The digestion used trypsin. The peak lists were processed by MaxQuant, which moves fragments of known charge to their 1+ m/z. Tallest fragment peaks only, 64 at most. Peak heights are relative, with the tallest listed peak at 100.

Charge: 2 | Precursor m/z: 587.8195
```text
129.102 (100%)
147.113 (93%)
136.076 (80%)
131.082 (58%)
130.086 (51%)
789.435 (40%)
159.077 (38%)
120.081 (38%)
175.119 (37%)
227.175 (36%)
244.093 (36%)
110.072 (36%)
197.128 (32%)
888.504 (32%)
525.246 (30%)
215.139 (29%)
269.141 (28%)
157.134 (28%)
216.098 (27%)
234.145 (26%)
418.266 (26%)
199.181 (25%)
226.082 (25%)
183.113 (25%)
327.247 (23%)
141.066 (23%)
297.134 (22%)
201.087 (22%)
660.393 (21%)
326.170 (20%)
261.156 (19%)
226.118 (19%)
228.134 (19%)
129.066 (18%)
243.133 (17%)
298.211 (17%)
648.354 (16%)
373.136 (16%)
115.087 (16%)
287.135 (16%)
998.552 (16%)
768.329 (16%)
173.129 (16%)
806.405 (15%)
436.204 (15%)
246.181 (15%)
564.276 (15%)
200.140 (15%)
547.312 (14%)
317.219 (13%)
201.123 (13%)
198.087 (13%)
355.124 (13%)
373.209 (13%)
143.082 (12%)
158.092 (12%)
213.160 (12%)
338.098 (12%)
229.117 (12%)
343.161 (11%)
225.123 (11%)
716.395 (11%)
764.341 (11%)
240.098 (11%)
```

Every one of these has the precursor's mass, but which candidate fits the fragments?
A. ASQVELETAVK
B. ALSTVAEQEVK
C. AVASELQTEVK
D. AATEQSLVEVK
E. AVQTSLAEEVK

ASQVELETAVK, candidate A. Matching the b and y ions to the spectrum gives 10 for A, 3 for B, 2 for C, 3 for D and 2 for E.

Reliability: 99%
Assigned peaks:
129.102,y_1-H2O
130.086,y_1-NH3
131.082,a_2
141.066,b_2-H2O
147.113,y_1
159.077,b_2
246.181,y_2
287.135,b_3
317.219,y_3
418.266,y_4
547.312,y_5
660.393,y_6
789.435,y_7
888.504,y_8
998.552,y_9-H2O